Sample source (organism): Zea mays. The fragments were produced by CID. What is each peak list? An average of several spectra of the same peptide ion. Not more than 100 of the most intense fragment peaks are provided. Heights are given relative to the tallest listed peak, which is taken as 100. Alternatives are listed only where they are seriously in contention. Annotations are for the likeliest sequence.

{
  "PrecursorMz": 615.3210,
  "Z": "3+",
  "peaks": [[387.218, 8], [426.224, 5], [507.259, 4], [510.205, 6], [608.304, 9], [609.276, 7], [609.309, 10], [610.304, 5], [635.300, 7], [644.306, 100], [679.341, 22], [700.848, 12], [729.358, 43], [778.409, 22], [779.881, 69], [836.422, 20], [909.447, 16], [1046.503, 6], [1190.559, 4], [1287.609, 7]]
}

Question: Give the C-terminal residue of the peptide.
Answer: R = arginine.

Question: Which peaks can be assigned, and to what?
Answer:
507.259: y4
608.304: y5
679.341: y6
778.409: y7
909.447: y8
1046.503: y9
1190.559: y11
1287.609: y12
644.306: y12²⁺
700.848: y13²⁺
729.358: y14²⁺
779.881: y15²⁺
836.422: y16²⁺
387.218: b4
635.300: y12-H2O²⁺
426.224: b5-H2O
609.309: precursor-H2O³⁺
510.205: int PGSHM
609.276: int PGSHMV

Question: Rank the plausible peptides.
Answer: ATITGLPGSHMVATGQFR
Confidence in the match: 0.99